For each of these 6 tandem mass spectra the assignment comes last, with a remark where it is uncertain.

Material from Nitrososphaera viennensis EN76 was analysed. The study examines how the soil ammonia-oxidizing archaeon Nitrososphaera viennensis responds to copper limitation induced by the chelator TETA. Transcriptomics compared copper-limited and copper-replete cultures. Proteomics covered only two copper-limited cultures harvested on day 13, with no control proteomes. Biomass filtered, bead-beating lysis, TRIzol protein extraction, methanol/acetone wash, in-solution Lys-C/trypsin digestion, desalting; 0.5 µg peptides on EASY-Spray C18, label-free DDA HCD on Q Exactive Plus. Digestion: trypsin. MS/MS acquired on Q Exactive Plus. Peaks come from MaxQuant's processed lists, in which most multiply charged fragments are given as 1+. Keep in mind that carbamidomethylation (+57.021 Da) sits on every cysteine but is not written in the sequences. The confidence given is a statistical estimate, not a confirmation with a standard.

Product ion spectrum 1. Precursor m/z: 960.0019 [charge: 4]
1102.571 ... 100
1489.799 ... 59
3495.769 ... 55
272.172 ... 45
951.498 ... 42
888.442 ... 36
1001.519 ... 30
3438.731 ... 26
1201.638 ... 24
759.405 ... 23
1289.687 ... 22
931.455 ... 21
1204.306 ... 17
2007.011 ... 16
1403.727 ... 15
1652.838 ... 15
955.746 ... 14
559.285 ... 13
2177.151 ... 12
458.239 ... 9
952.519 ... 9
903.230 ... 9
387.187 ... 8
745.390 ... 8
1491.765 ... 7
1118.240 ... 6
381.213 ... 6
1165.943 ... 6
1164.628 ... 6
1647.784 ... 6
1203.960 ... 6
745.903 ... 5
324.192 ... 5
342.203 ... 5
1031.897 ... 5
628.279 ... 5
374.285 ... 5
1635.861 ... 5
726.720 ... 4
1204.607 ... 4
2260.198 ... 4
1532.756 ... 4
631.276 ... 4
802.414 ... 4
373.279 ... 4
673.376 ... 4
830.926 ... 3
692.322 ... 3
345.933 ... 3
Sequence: EVIGSCVSMGVKVEGKPAKEVYPDINVGKYDDLLK
Chance of being right: 0.90
Next best: none
Theoretical neutral mass: 3835.9740 Da | Source protein: Large ribosomal subunit protein uL11 (rpl11p, A0A060HVY1) | Location: 126-160 | Measured neutral mass: 3835.978 Da | Residues whose order the peaks leave open: E1-I3, S5-G15, P17-V21, P23-I25, N26-V27, G28-D32, L33-K35
Assignments: b3-H2O (324.19), b3 (342.20), y3 (373.28), b4-H2O (381.21), b6-H2O (628.28), y13++ (745.39), b16++ (830.93), y8 (951.50), p-NH3++++ (955.75), y10 (1164.63), y32+++ (1165.94), y13 (1489.80), b15 (1532.76), y14 (1652.84), y19 (2177.15), y31 (3438.73), y32 (3495.77)

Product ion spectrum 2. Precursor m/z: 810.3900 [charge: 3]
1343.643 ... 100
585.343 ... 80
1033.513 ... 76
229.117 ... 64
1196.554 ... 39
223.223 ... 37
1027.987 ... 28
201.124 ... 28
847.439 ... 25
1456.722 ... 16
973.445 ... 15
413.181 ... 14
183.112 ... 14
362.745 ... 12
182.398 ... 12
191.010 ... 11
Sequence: LDFGPWEQIFYGEFDGQRPK
Chance of being right: 0.90
Next best: none
Theoretical neutral mass: 2428.1488 Da | Source protein: Secondary thiamine-phosphate synthase enzyme (NVIE_017490, A0A060HS79) | Location: 110-129 | Measured neutral mass: 2428.148 Da | Residues whose order the peaks leave open: L1-D2, F3-Q8, G12-E13, F14-D15, G16-K20
Assignments: a2 (201.12), b2 (229.12), int PWE (413.18), y5 (585.34), y7 (847.44), b8 (973.45), y9 (1033.51), y10 (1196.55), y11 (1343.64), y12 (1456.72)

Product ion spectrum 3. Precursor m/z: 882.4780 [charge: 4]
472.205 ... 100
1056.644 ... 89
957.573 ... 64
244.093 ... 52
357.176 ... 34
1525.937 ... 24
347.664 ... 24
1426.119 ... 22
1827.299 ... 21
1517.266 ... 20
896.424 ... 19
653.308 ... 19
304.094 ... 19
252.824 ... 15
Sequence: NELDIPVFHDDQHGTAVITLAALVNALDLVGKK
Chance of being right: 0.60
Next best: none
Measured neutral mass: 3525.883 Da
Assignments: b2 (244.09), b3 (357.18), b4 (472.21), y9 (957.57), y10 (1056.64), y15 (1525.94)

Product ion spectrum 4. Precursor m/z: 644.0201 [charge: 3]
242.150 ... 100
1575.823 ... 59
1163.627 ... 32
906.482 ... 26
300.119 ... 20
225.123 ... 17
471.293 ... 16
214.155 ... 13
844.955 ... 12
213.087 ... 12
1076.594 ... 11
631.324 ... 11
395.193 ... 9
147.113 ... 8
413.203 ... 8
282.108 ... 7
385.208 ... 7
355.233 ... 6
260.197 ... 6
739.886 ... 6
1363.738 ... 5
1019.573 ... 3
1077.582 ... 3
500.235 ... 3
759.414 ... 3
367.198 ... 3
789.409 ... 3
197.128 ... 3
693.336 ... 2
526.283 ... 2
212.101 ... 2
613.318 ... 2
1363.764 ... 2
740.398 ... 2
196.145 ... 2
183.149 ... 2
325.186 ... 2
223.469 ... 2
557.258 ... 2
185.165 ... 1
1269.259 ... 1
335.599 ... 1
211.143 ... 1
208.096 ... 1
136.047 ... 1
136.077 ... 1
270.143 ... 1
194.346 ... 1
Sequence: IQLPDSISGIFKCPNLK
Chance of being right: 0.99
Next best: none
Theoretical neutral mass: 1929.0394 Da | Source protein: Aspartate carbamoyltransferase regulatory chain (pyrI, A0A060HMZ9) | Location: 98-114 | Measured neutral mass: 1929.038 Da | Residues whose order the peaks leave open: I1-Q2, S6-I7, P14-N15
Assignments: y1 (147.11), int LP-CO (183.15), int LP (211.14), int PD (213.09), a2 (214.16), b2-NH3 (225.12), b2 (242.15), y2 (260.20), int PDS-H2O (282.11), int PDS (300.12), int PNL (325.19), b3 (355.23), int LPDS (413.20), y4 (471.29), int PDSIS (500.24), int PDSISG (557.26), y5 (631.32), y13++ (739.89), y6 (759.41), y15++ (844.96), y7 (906.48), y8 (1019.57), y9 (1076.59), y10 (1163.63), y12 (1363.74), y14 (1575.82)

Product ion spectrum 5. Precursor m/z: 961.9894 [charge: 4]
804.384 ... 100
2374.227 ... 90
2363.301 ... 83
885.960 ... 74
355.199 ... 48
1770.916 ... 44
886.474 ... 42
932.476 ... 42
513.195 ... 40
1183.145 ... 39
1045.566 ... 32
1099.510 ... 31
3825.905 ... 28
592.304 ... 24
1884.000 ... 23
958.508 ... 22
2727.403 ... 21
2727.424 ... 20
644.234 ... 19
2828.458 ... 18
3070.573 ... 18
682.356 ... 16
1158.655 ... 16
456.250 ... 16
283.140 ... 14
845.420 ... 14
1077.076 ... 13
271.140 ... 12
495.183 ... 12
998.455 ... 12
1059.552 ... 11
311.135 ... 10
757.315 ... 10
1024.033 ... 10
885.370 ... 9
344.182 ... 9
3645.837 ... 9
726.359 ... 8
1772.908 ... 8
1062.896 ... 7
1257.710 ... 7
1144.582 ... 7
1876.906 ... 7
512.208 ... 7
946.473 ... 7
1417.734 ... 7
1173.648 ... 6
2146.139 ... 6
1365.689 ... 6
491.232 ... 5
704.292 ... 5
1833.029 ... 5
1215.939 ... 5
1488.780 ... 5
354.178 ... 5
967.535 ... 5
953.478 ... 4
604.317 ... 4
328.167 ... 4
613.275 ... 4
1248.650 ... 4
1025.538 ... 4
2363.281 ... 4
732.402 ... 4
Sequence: QAAGSDMLEITPEKPMVYLPGQACVLLKPDSQTTR
Chance of being right: 0.90
Next best: none
Theoretical neutral mass: 3843.9209 Da | Source protein: Putative translation elongation factor EF Tu-like protein (NVIE_000500, A0A060HF29) | Location: 268-302 | Measured neutral mass: 3843.928 Da | Residues whose order the peaks leave open: Q1-A2, S5-K14, P15-M16, P20-Q22, P29-D30, S31-R35
Assignments: b3 (271.14), int PGQ (283.14), b4-NH3 (311.14), b4 (328.17), int EIT (344.18), int PGQA (354.18), int PEK (355.20), int PMVY (491.23), b6-H2O (512.21), b6-NH3 (513.20), y5 (592.30), int PMVYL (604.32), int PGQACV (613.28), b7-NH3 (644.23), int PEKPMV (682.36), b8-NH3 (757.32), y7 (804.38), b9-H2O (885.37), y16++ (885.96), y8 (932.48), b10-H2O (998.46), y18++ (1024.03), y9 (1045.57), b11-H2O (1099.51), y10 (1158.66), y33+++ (1215.94), y11 (1257.71), y12 (1417.73), y13 (1488.78), y16 (1770.92), y17 (1884.00), y19 (2146.14), y21 (2374.23), y33 (3645.84)

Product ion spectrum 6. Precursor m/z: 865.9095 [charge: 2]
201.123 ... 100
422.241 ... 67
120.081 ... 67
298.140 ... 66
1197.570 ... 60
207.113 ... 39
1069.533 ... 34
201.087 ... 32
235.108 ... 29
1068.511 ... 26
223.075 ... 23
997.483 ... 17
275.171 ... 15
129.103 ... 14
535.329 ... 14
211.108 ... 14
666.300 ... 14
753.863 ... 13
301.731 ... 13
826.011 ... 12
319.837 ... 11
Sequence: EVSFAEAMEMALFGAK
Chance of being right: 0.90
Next best: none
Theoretical neutral mass: 1729.8055 Da | Source protein: Aspartokinase (thrA, A0A060HPC4) | Location: 254-269 | Measured neutral mass: 1729.804 Da | Residues whose order the peaks leave open: E1-A5, M8-A11, G14-K16
Assignments: F immonium (120.08), y1-H2O (129.10), int AE (201.09), a2 (201.12), int SF-CO (207.11), b2-H2O (211.11), int SF (235.11), y3 (275.17), b3-H2O (298.14), y4 (422.24), y5 (535.33), y9 (997.48), y10 (1068.51), y11 (1197.57)